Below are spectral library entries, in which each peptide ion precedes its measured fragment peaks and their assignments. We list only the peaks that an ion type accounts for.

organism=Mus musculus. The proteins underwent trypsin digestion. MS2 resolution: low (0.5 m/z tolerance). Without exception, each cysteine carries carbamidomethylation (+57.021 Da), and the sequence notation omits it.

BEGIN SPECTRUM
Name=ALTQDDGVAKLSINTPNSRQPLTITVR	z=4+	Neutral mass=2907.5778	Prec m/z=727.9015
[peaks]
157.07 = 1000 "a2 or y1-H2O"
175.15 = 278 "y1"
185.08 = 497 "b2"
286.09 = 201 "b3"
589.39 = 132 "y5"
691.43 = 274 "y12++"
799.09 = 251 "y14++"
870.30 = 217 "b17++"
875.35 = 215 "y24+++"
899.43 = 369 "y16++"
909.10 = 430 "y25+++"
955.88 = 327 "y17++"
1019.41 = 143 "y18++"
1055.05 = 212 "y19++"
1248.30 = 140 "y23++"
END SPECTRUM
Conf.: 99%

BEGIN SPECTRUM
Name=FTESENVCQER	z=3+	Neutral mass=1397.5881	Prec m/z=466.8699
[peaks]
120.06 = 801 "F immonium"
175.10 = 564 "y1"
231.07 = 570 "b2-H2O"
249.08 = 234 "b2"
304.17 = 372 "y2"
415.13 = 214 "y3-NH3"
432.21 = 563 "y3"
592.21 = 1000 "y4"
593.08 = 275 "y4 isotope"
691.25 = 221 "y5"
END SPECTRUM
Conf.: 99%